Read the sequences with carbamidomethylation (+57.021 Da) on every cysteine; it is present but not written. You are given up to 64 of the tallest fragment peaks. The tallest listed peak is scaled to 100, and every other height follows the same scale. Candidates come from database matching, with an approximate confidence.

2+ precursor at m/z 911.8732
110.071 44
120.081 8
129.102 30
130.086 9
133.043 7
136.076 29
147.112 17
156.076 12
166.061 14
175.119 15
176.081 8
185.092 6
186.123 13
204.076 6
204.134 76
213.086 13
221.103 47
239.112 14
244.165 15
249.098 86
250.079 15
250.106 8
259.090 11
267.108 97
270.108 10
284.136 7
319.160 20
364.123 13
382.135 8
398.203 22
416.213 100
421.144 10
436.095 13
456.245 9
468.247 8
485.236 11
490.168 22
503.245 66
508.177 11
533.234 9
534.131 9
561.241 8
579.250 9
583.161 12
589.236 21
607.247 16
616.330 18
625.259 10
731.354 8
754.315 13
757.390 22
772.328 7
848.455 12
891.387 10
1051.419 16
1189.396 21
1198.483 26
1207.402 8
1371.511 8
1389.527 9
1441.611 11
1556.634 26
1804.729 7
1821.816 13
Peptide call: EHN(deam)GSVFCCDISPDGK (99%)
Mods: deamidation on N3; Explained intensity: 73%; Bond coverage: 12 of 15; Measured neutral mass: 1821.732 Da; Residues the ladder does not order: E1-H2, G4-V6
Interpreted peaks:
  110.071 imm(H)
  120.081 imm(F)
  129.102 y1-H2O+
  130.086 y1-NH3+
  133.043 imm(C(cam))
  147.112 y1+
  185.092 int(SP)
  186.123 y2-H2O+
  204.134 y2+
  213.086 int(PD)
  239.112 a2+
  249.098 b2-H2O+
  267.108 b2+
  270.108 int(PDG)
  319.160 y3+
  364.123 b3-H2O+
  382.135 b3+
  398.203 y4-H2O+
  416.213 y4+
  421.144 b4-H2O+
  436.095 int(CCD)
  485.236 y5-H2O+
  503.245 y5+
  508.177 b5-H2O+
  583.161 int(FCCD)
  607.247 b6-H2O+
  616.330 y6+
  625.259 b6+
  731.354 y7+
  754.315 b7-H2O+
  772.328 b7+
  891.387 y8+
  1051.419 y9+
  1189.396 b10-H2O+
  1198.483 y10+
  1207.402 b10+
  1389.527 b12-H2O+
  1441.611 y13+
  1556.634 y14+

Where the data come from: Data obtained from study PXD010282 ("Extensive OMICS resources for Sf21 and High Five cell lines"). Organisms in this study: Spodoptera frugiperda and Trichoplusia ni. The sample: strain: Sf21; material: cells; extract: tryptic peptides, high pH reversed-phase prefractionated; method: MaxQuant Andromeda peak list, HCD FTMS. Protein cleavage by trypsin. Processing: isotope clusters collapsed and converted to charge 1; other peaks left as measured.